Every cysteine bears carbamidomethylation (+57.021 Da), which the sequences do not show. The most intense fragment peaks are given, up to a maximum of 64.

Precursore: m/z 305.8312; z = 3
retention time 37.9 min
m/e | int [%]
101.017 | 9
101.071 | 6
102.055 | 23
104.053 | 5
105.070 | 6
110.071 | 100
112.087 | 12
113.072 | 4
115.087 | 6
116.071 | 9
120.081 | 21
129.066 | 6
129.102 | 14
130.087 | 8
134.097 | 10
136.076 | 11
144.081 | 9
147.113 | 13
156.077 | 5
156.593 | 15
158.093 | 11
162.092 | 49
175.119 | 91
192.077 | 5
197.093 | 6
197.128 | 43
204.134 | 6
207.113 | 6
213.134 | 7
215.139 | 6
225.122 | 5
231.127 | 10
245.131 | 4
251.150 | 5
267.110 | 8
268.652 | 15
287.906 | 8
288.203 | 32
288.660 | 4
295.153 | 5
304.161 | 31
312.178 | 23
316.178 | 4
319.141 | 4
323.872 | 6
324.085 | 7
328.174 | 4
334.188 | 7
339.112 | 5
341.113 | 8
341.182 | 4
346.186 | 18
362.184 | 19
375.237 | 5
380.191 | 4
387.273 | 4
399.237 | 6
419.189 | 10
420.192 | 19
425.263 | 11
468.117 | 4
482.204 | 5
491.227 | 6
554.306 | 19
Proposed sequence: [-17.0265]-QLHELHR (high)
Modifications: cyclisation to pyroglutamate on the N-terminus | Elemental formula: C40H62N14O11 | Calculated mass: 914.4722 Da | Precursor mass error: -0.5 ppm | Intensity explained: 55% | Cleavages seen: 5 of 6 | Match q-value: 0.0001
Peak annotations: 101.071 = imm Q, 102.055 = imm E, 110.071 = imm H, 112.087 = imm R-17, 156.593 = y2^2, 158.093 = y1-17, 175.119 = y1, 197.128 = a2, 207.113 = b2-18, 213.134 = y3^2, 225.122 = b2, 231.127 = y5^3, 251.150 = int(LH), 267.110 = int(HE), 268.652 = y4-18^2, 295.153 = y2-17, 312.178 = y2, 334.188 = a3, 346.186 = y5^2, 362.184 = b3, 380.191 = int(LHE), 425.263 = y3, 491.227 = b4, 554.306 = y4

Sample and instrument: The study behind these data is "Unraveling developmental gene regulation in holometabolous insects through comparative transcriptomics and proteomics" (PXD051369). Sample origin: Bombyx mori. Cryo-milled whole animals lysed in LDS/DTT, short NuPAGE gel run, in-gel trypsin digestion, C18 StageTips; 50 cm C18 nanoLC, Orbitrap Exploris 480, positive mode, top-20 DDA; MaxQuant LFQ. Conditions of this sample: material: whole animal; time: egg, freshly laid (white); stage: egg. Digestion: trypsin. Peptides were fragmented with HCD and the spectra were recorded on Orbitrap Exploris 480.